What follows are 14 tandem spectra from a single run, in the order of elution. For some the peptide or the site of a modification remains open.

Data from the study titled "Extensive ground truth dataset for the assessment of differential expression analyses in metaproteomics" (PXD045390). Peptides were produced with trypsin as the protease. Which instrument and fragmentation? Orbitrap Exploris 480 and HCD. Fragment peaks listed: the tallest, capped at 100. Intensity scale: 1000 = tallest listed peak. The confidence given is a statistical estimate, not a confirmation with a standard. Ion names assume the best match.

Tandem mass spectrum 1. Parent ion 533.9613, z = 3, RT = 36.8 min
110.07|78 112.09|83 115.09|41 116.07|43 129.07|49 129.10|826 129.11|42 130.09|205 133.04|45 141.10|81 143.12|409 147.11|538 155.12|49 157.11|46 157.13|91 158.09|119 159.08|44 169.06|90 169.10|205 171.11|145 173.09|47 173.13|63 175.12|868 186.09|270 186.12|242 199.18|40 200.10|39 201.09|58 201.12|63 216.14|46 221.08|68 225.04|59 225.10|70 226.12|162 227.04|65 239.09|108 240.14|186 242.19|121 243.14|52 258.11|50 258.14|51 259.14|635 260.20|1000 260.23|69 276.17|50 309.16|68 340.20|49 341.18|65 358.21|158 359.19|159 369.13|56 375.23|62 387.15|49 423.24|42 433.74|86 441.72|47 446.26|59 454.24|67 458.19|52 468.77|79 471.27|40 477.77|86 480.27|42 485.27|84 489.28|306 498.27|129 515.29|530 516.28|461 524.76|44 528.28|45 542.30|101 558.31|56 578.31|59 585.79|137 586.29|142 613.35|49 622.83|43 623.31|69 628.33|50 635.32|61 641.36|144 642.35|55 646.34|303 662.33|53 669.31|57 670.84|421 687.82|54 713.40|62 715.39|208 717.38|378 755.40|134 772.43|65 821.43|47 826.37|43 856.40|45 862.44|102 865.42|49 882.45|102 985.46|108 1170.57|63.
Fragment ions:
- 147.11: y1
- 260.20: y2
- 375.23: y3
- 446.26: y4
- 646.34: y6
- 717.38: y7
- 359.19: y7^2+
- 423.24: y8^2+
- 480.27: y9^2+
- 558.31: y11^2+
- 622.83: y12^2+
- 715.39: y13^2+
- 171.11: b2
- 485.27: b4
- 243.14: b4^2+
- 542.30: b5
- 641.36: b6
- 755.40: b7
- 477.77: b9^2+
- 670.84: b13^2+
- 129.10: y1-18
- 130.09: y1-17
- 242.19: y2-18
- 628.33: y6-18
- 433.74: b8-17^2+
- 468.77: b9-18^2+
- 662.33: b13-17^2+
- 143.12: a2
- 528.28: precursor-17^3+
- 387.15: int(EAAD)
Sequences that fit:
- AVK(+57.02)EGVNKAEAADIK [0.75]
- other [0.25]

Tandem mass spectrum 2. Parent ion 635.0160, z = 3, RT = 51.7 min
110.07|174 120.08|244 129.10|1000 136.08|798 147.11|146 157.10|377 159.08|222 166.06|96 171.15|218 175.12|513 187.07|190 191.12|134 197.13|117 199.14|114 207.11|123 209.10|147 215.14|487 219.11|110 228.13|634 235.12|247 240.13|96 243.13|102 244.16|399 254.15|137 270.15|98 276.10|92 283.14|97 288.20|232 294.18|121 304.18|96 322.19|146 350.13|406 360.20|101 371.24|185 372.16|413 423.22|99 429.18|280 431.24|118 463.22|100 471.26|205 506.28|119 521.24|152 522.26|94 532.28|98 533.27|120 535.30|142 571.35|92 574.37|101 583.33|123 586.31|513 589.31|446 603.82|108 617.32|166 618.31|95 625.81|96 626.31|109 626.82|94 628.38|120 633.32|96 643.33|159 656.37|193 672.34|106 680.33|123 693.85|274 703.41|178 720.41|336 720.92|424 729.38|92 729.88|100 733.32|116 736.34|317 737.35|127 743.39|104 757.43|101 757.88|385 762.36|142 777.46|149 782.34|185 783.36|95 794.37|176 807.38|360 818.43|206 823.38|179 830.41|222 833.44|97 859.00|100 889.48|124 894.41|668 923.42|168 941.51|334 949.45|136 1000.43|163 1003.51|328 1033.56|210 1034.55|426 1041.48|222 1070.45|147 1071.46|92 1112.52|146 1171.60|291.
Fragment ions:
- 175.12: y1
- 371.24: y3
- 628.38: y5
- 757.43: y6
- 941.51: y8
- 471.26: y8^2+
- 535.30: y9^2+
- 656.37: y11^2+
- 720.41: y12^2+
- 187.07: b2
- 350.13: b3
- 463.22: b4
- 833.44: b7
- 757.88: b13-17^2+
- 159.08: a2
- 136.08: immonium Y
- 720.92: y12^2+ isotope
Sequences that fit:
- DAYLKLEKPSEKEPVR picked at isotope +1 [0.99]

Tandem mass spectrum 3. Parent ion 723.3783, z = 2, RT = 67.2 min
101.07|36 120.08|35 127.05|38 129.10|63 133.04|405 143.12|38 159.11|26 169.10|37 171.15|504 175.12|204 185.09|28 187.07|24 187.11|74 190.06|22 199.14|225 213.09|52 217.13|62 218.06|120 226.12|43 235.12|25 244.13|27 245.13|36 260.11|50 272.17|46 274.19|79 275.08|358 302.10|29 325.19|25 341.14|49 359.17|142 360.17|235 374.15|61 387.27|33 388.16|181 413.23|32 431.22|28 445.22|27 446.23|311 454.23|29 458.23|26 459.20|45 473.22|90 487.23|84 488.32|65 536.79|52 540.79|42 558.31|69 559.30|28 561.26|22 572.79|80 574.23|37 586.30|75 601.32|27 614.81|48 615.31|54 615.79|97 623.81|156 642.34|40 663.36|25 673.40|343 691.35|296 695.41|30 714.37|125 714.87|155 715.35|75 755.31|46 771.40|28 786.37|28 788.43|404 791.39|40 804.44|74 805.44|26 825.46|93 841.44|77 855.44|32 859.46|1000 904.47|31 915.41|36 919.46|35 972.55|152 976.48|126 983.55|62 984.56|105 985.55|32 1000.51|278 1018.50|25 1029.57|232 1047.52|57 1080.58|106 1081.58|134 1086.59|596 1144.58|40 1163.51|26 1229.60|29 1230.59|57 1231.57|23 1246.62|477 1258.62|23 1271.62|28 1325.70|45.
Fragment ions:
- 175.12: y1
- 274.19: y2
- 387.27: y3
- 488.32: y4
- 673.40: y6
- 788.43: y7
- 859.46: y8
- 972.55: y9
- 1029.57: y10
- 1086.59: y11
- 1246.62: y12
- 623.81: y12^2+
- 199.14: b2
- 359.17: b3
- 473.22: b5
- 586.30: b6
- 771.40: y7-17
- 1229.60: y12-17
- 614.81: y12-18^2+
- 171.15: a2
- 445.22: a5
- 558.31: a6
- 714.37: precursor-17^2+
- 187.07: int(AD)
- 190.06: int(C(+57.02)G-28)
- 218.06: int(C(+57.02)G)
- 260.11: int(VC(+57.02))
- 275.08: int(C(+57.02)GG)
- 374.15: int(VC(+57.02)GG)
- 388.16: int(C(+57.02)GGI)
- 101.07: immonium Q
- 133.04: immonium C(cam)
- 615.31: y12-18^2+ isotope
Sequences that fit:
- VVC(+57.02)GGIADGQTIVR picked at isotope +1 [0.90]

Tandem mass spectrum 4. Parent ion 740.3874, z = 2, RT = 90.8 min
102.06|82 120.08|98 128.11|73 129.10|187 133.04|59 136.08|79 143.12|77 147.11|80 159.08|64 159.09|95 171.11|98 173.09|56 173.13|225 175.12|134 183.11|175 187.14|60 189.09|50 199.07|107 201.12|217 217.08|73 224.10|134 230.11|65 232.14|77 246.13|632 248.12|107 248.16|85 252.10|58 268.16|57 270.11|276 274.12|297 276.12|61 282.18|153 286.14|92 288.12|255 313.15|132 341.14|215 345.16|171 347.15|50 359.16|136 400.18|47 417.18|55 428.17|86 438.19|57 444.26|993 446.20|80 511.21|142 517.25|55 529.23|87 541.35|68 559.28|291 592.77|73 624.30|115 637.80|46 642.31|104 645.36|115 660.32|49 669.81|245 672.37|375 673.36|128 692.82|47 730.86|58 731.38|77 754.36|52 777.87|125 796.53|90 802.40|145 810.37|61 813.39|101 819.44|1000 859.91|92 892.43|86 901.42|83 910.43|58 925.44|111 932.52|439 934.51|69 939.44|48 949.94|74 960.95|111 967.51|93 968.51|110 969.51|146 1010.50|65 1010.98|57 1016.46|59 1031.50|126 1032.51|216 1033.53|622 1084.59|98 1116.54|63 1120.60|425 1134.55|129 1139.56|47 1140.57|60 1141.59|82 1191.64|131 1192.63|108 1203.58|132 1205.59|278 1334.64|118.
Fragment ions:
- 175.12: y1
- 444.26: y4
- 559.28: y5
- 672.37: y6
- 819.44: y7
- 932.52: y8
- 1120.60: y10
- 1191.64: y11
- 217.08: b2
- 288.12: b3
- 359.16: b4
- 660.32: b7
- 1203.58: b12
- 199.07: b2-18
- 270.11: b3-18
- 341.14: b4-18
- 428.17: b5-18
- 529.23: b6-18
- 642.31: b7-18
- 102.06: a1
- 189.09: a2
- 230.11: int(SAA)
- 120.08: immonium F
Sequences that fit:
- ESAASTLFIDPATR picked at isotope +1 [0.90]

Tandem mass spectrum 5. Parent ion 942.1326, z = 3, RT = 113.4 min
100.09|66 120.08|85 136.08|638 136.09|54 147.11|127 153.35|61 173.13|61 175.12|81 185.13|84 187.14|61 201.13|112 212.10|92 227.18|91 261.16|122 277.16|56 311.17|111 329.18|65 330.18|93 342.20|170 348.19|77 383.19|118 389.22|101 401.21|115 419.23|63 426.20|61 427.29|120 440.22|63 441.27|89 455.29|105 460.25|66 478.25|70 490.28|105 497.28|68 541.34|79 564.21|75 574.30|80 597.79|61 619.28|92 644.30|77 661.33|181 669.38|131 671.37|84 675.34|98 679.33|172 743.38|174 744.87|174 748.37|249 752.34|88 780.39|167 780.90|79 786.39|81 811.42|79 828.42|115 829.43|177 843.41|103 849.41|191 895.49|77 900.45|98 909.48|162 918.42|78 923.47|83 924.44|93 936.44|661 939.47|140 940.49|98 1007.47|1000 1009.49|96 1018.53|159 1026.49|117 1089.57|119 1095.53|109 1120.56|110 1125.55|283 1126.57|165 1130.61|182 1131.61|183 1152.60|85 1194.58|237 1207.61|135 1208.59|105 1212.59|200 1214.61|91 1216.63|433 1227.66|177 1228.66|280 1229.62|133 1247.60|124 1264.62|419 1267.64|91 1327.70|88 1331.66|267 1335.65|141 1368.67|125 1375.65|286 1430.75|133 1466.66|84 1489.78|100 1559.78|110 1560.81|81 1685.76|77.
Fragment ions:
- 147.11: y1
- 261.16: y2
- 389.22: y3
- 460.25: y4
- 574.30: y5
- 661.33: y6
- 748.37: y7
- 849.41: y8
- 936.44: y9
- 1007.47: y10
- 1120.56: y11
- 1207.61: y12
- 1264.62: y13
- 1335.65: y14
- 644.30: b6
- 743.38: b7
- 1026.49: b10
- 1125.55: b11
- 1212.59: b12
- 1375.65: b13
- 744.87: b14^2+
- 1559.78: b15
- 780.39: b15^2+
- 918.42: y9-18
- 1247.60: y13-17
- 1430.75: y15-18
- 1194.58: b12-18
- 597.79: b12-18^2+
- 679.33: b13-18^2+
- 843.41: b17-18^2+
- 900.45: b18-17^2+
- 173.13: int(SI-28)
- 185.13: int(LA)
- 201.13: int(SI)
- 277.16: int(YL)
- 329.18: int(LAGS)
- 383.19: int(VPDA)
- 136.08: immonium Y
Sequences that fit:
- DDVGTRVPDAVSYLAGSIASTSSNAQNK picked at isotope +1 [0.99]

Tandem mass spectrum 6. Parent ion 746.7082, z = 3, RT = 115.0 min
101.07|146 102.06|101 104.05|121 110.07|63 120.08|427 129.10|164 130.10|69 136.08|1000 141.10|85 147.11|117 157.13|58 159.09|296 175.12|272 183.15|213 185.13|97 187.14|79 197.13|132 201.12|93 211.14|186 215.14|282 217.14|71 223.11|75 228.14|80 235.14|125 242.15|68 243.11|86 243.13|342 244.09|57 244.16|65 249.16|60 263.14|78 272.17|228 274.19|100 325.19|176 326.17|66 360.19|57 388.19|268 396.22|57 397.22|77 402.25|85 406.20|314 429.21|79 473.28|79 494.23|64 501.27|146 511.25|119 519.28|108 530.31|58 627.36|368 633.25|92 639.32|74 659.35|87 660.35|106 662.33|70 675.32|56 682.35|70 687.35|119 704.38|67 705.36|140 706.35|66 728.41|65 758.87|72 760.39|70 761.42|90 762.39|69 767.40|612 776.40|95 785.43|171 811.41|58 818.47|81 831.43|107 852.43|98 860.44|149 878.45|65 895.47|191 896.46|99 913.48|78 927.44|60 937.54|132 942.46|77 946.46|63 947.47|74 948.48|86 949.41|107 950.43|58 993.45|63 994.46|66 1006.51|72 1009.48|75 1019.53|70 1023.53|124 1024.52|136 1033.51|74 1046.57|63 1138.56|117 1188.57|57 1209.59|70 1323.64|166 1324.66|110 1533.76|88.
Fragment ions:
- 175.12: y1
- 274.19: y2
- 402.25: y3
- 530.31: y4
- 627.36: y5
- 728.41: y6
- 785.43: y7
- 913.48: y8
- 1138.56: y10
- 1209.59: y11
- 1323.64: y12
- 662.33: y12^2+
- 1533.76: y14
- 767.40: y14^2+
- 860.44: y15^2+
- 243.13: b2
- 406.20: b3
- 519.28: b4
- 705.36: b5
- 895.47: y8-18
- 896.46: y8-17
- 1023.53: y9-18
- 1024.52: y9-17
- 758.87: y14-17^2+
- 388.19: b3-18
- 501.27: b4-18
- 687.35: b5-18
- 102.06: a1
- 215.14: a2
- 183.15: int(PI-28)
- 211.14: int(PI)
- 228.14: int(IN)
- 325.19: int(PIN)
- 397.22: int(LWP)
- 101.07: immonium Q
- 136.08: immonium Y
- 159.09: immonium W
Sequences that fit:
- ELYLWPINAD(-18.01)QQGTPQQVR [0.75]
- other [0.25]

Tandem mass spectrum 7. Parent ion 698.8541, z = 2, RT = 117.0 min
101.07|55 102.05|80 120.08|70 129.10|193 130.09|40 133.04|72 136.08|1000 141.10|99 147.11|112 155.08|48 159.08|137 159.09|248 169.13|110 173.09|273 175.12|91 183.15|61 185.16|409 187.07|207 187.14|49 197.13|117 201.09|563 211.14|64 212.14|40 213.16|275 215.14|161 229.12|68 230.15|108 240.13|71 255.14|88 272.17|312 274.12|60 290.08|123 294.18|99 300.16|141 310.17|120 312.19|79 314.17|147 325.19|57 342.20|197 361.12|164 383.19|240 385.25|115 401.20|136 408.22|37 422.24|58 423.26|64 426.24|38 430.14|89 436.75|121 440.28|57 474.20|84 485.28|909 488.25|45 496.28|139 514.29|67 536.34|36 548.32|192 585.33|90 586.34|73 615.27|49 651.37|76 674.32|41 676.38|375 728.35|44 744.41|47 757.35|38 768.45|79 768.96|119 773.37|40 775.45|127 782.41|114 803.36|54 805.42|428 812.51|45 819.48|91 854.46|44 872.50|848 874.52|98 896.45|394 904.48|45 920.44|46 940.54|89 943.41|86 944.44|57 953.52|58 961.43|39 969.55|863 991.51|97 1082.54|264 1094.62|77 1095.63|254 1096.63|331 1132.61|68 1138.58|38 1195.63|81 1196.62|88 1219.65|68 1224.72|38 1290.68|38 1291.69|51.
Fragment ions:
- 147.11: y1
- 310.17: y2
- 423.26: y3
- 536.34: y4
- 651.37: y5
- 782.41: y6
- 896.45: y7
- 1082.54: y8
- 1195.63: y9
- 201.09: b2
- 314.17: b3
- 129.10: y1-18
- 130.09: y1-17
- 383.19: y6-17^2+
- 173.09: a2
- 342.20: int(DLL)
- 361.12: int(NMD)
- 102.05: immonium E
- 136.08: immonium Y
- 159.09: immonium W
- 1196.62: y9 isotope
Sequences that fit:
- AELWNMDLLYK picked at isotope +1 [0.99]

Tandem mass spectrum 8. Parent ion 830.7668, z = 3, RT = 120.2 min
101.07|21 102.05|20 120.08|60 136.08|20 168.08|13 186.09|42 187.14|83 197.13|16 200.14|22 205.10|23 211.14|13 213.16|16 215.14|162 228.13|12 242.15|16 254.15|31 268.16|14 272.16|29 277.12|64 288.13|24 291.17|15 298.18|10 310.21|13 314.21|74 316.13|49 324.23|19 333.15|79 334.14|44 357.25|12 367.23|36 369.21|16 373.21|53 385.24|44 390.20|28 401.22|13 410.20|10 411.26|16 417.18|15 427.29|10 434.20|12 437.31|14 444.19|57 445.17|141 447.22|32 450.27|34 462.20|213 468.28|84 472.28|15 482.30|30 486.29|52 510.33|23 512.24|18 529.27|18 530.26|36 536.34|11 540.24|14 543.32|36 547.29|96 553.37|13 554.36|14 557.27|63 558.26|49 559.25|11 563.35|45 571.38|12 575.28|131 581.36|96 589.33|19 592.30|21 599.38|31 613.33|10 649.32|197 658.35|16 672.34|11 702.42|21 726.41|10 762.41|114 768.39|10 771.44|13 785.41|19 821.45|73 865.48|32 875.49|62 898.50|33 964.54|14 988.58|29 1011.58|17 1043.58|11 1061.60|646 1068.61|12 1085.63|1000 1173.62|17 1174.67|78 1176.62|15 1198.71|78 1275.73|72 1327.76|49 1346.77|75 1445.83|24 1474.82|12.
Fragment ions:
- 373.21: y3
- 472.28: y4
- 543.32: y5
- 272.16: y5^2+
- 1173.62: y11
- 228.13: b2
- 613.33: b6
- 726.41: b7
- 200.14: a2
- 102.05: immonium E
- 136.08: immonium Y
Sequences that fit:
- NITVNAIC(+57.02)PGYIGTEMVLAVPEK picked at isotope +1 [0.35]
- TVYLDGEAYFQVAKDSKRPFR [0.05]
- other [0.60]
Another sequence also explains some of the peaks.

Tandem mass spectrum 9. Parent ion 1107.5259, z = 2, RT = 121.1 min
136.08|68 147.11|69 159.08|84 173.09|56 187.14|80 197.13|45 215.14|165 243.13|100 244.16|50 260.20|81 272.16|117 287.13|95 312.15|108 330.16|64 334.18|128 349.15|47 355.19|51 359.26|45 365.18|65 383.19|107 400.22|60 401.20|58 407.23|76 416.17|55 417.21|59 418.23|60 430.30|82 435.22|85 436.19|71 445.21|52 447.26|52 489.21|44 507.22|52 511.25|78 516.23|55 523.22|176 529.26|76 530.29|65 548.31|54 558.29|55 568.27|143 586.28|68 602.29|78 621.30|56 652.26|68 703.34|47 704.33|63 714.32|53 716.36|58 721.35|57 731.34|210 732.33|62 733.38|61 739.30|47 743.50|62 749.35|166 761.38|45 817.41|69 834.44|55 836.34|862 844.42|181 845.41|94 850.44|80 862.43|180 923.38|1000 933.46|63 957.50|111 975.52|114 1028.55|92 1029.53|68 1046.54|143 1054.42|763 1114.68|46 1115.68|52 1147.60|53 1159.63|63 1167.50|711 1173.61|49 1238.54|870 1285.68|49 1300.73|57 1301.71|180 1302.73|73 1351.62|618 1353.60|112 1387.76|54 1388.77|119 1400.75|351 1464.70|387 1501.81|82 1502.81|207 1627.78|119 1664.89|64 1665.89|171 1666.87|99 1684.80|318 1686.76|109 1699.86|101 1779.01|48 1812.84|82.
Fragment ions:
- 147.11: y1
- 436.19: y3
- 523.22: y4
- 652.26: y5
- 739.30: y6
- 836.34: y7
- 923.38: y8
- 1054.42: y9
- 1167.50: y10
- 1238.54: y11
- 1351.62: y12
- 1464.70: y13
- 1627.78: y14
- 1684.80: y15
- 1812.84: y16
- 243.13: b2
- 330.16: b3
- 401.20: b4
- 529.26: b5
- 586.28: b6
- 749.35: b7
- 862.43: b8
- 975.52: b9
- 1046.54: b10
- 1159.63: b11
- 312.15: b3-18
- 383.19: b4-18
- 511.25: b5-18
- 568.27: b6-18
- 731.34: b7-18
- 844.42: b8-18
- 845.41: b8-17
- 957.50: b9-18
- 1028.55: b10-18
- 1029.53: b10-17
- 215.14: a2
- 558.29: a6
- 721.35: a7
- 834.44: a8
- 159.08: int(SA)
- 272.16: int(LSA)
- 287.13: int(SAQ)
- 334.18: int(GYL)
- 349.15: int(QGY)
- 400.22: int(LSAQ)
- 447.26: int(GYLL)
- 136.08: immonium Y
Sequences that fit:
- ELSAQGYLLALMSPSESC(+57.02)EK picked at isotope +1 [0.99]

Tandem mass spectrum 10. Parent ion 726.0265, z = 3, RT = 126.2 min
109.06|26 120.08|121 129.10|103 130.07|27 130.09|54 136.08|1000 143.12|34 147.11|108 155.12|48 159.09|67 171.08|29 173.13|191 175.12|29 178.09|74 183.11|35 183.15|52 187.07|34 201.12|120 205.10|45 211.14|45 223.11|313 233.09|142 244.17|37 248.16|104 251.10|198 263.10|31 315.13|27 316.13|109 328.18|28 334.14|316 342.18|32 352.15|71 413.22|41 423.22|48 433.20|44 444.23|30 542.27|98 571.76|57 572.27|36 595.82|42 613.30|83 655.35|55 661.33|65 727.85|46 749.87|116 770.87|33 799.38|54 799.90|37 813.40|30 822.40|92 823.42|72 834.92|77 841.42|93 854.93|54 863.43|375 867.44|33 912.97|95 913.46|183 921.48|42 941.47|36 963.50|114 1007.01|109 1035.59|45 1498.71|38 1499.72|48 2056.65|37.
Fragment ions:
- 147.11: y1
- 248.16: y2
- 822.40: y7
- 921.48: y8
- 1498.71: y13
- 749.87: y13^2+
- 834.92: y15^2+
- 863.43: y16^2+
- 912.97: y17^2+
- 963.50: y18^2+
- 1007.01: y19^2+
- 251.10: b2
- 352.15: b3
- 129.10: y1-18
- 130.09: y1-17
- 854.93: y16-17^2+
- 233.09: b2-18
- 334.14: b3-18
- 433.20: b4-18
- 223.11: a2
- 173.13: int(TV-28)
- 183.11: int(TV-18)
- 183.15: int(IP-28)
- 201.12: int(TV)
- 211.14: int(IP)
- 136.08: immonium Y
- 159.09: immonium W
- 913.46: y17^2+ isotope
- 1499.72: y13 isotope
Sequences that fit:
- YSTVGGIPLTDLVTMGWVTK with a calcium ion in place of two protons (+37.947 Da) (unlocalised) [0.90]

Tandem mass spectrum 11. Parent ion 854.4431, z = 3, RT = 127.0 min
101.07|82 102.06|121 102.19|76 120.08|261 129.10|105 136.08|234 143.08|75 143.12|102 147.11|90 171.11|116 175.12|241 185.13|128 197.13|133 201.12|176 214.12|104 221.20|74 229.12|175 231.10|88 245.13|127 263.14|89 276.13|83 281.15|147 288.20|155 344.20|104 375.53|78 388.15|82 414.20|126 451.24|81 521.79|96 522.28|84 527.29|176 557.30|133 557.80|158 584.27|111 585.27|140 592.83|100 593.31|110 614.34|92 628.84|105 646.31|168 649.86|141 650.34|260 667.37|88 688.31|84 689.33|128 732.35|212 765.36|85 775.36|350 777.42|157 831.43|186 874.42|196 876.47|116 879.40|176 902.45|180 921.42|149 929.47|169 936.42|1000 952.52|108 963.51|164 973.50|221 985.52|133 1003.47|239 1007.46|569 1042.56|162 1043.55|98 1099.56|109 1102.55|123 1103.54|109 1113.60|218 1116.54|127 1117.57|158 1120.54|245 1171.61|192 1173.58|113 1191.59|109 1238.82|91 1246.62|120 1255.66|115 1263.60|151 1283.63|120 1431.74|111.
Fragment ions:
- 175.12: y1
- 451.24: y3
- 522.28: y4
- 650.34: y6
- 765.36: y7
- 879.40: y8
- 936.42: y9
- 1007.46: y10
- 1120.54: y11
- 1191.59: y12
- 185.13: b2
- 1042.56: b10
- 1113.60: b11
- 1102.55: y11-18
- 1173.58: y12-18
- 214.12: int(AAA)
- 276.13: int(GAF)
- 344.20: int(PFV)
- 101.07: immonium Q
- 102.06: immonium E
- 120.08: immonium F
Sequences that fit:
- ALPFVLSQDAALAAALAGNDAGAFER picked at isotope +2 [0.85]
- ALPFVLSQ(+0.98)DAALAAALAGNDAGAFER picked at isotope +1 [0.15]
The 1 Da shift has two readings: isotope or deamidation.

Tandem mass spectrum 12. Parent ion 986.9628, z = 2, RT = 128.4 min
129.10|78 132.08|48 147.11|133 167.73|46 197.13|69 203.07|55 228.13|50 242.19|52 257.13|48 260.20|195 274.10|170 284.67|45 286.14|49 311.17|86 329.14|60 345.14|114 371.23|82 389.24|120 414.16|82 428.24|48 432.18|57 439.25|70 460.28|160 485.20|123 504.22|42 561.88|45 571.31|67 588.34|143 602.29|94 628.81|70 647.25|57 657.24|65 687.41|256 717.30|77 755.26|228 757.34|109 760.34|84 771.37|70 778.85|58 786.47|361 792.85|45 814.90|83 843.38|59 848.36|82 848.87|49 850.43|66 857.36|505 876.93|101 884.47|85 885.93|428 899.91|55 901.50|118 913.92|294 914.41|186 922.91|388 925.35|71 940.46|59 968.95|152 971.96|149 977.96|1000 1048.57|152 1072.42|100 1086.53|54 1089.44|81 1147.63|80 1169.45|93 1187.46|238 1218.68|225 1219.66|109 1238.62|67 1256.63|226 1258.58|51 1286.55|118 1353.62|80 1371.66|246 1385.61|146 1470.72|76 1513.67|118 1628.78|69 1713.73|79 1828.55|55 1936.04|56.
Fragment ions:
- 147.11: y1
- 260.20: y2
- 389.24: y3
- 460.28: y4
- 588.34: y5
- 687.41: y6
- 786.47: y7
- 901.50: y8
- 1048.57: y9
- 1147.63: y10
- 1218.68: y11
- 1371.66: y12
- 1470.72: y13
- 771.37: y14^2+
- 1628.78: y15
- 814.90: y15^2+
- 850.43: y16^2+
- 885.93: y17^2+
- 203.07: b2
- 274.10: b3
- 345.14: b4
- 432.18: b5
- 602.29: b7
- 755.26: b8
- 925.35: b10
- 1072.42: b11
- 1187.46: b12
- 1385.61: b14
- 1513.67: b15
- 1713.73: b17
- 129.10: y1-18
- 242.19: y2-18
- 371.23: y3-18
- 571.31: y5-17
- 884.47: y8-17
- 1353.62: y12-18
- 876.93: y17-18^2+
- 414.16: b5-18
- 485.20: b6-18
- 1169.45: b12-18
- 977.96: precursor-18^2+
- 228.13: int(VQ)
Sequences that fit:
- SDAASAVDAVFDVVQAELK + a calcium ion in place of two protons (+37.947 Da) (site open) [0.90]

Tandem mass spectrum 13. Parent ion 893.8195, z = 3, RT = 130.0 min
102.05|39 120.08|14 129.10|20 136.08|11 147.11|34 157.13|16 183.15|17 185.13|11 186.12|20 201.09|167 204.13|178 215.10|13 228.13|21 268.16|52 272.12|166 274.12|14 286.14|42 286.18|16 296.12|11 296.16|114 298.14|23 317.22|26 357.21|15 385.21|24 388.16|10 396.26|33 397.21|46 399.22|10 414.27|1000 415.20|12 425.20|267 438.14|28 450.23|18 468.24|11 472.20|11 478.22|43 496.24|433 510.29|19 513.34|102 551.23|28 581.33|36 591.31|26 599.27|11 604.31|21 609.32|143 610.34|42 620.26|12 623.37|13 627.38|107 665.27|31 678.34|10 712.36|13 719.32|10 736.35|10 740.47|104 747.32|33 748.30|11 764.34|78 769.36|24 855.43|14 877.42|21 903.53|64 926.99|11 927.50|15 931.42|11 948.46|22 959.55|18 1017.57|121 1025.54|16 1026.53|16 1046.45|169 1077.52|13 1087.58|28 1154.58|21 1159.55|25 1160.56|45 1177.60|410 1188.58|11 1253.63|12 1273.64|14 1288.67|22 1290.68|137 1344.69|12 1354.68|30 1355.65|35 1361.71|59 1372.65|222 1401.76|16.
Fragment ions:
- 147.11: y1
- 204.13: y2
- 855.43: y9
- 1025.54: y11
- 1154.58: y12
- 1253.63: y13
- 1354.68: y14
- 926.99: y20^2+
- 712.36: b7
- 129.10: y1-18
- 186.12: y2-18
- 102.05: immonium E
- 927.50: y20^2+ isotope
Sequences that fit:
- MAPAEVLIGAGTVLTVEAVDSLHAAGGK picked at isotope +2 [0.80]
- other [0.20]

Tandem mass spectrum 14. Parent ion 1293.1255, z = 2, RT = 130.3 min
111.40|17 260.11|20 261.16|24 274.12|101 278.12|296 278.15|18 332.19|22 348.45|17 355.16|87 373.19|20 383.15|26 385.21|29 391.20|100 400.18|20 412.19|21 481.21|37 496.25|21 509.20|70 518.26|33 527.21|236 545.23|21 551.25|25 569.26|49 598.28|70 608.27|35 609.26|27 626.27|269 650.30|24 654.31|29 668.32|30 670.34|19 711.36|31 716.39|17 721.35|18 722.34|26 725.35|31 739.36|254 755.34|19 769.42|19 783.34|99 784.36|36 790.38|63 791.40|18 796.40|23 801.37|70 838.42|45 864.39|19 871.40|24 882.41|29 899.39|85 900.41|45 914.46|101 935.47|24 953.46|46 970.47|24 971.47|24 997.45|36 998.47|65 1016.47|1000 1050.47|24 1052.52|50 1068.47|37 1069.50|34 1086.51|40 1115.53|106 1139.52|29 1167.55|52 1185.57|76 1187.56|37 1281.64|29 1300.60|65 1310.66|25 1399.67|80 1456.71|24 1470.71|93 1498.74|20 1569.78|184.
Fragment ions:
- 278.12: y2
- 391.20: y3
- 790.38: y7
- 1016.47: y9
- 1115.53: y10
- 261.16: b2
- 332.19: b3
- 518.26: b5
- 801.37: b8
- 914.46: b9
- 971.47: b10
- 1086.51: b11
- 1185.57: b12
- 1300.60: b13
- 1399.67: b14
- 1470.71: b15
- 1569.78: b16
- 260.11: y2-18
- 373.19: y3-18
- 998.47: y9-18
- 953.46: b10-18
- 1167.55: b12-18
- 274.12: int(IC(+57.02))
- 355.16: int(PEQ)
- 385.21: int(LGDV)
- 400.18: int(QGDV)
- 412.19: int(PEQG)
- 527.21: int(PEQGD)
- 569.26: int(PDALGD)
- 626.27: int(PEQGDV)
Sequences that fit:
- LFAADPDALGDVDVAVPEQGDVIC(+57.02)V [0.99]